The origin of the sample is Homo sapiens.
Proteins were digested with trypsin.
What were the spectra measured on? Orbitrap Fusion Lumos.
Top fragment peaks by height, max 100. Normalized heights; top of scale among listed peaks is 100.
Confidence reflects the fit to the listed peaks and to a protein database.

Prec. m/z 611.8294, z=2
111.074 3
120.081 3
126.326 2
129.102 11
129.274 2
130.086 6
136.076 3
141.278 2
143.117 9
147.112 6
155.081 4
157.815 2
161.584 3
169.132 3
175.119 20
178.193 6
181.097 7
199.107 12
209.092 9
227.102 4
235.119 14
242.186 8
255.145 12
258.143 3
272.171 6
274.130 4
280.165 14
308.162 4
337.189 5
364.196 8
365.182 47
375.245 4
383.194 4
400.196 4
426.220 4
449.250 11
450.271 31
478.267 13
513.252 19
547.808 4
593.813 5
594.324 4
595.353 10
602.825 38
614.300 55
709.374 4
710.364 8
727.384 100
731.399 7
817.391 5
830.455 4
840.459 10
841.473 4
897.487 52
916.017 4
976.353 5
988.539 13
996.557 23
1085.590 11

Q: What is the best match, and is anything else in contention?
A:
1. EPVGILTSNHR (secure)

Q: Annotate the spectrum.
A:
mz,ion
175.12,y1
426.22,y3
513.25,y4
614.30,y5
727.38,y6
364.20,y6(2+)
897.49,y8
449.25,y8(2+)
996.56,y9
227.10,b2
383.19,b4
709.37,y6-H2O
710.36,y6-NH3
209.09,b2-H2O
308.16,b3-H2O
365.18,b4-H2O
478.27,b5-H2O
199.11,a2
602.83,precursor-H2O(2+)

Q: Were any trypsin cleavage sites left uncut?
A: Missed cleavages: none.

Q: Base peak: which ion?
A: The signal at m/z 727.384 is annotated y6: the last 6 residues (LTSNHR), charge 1+.

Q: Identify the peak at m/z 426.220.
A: m/z 426.220 = y3; the last 3 residues (NHR), charge 1+.

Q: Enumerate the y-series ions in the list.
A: y1, y3, y4, y5, y6, y8 and y9.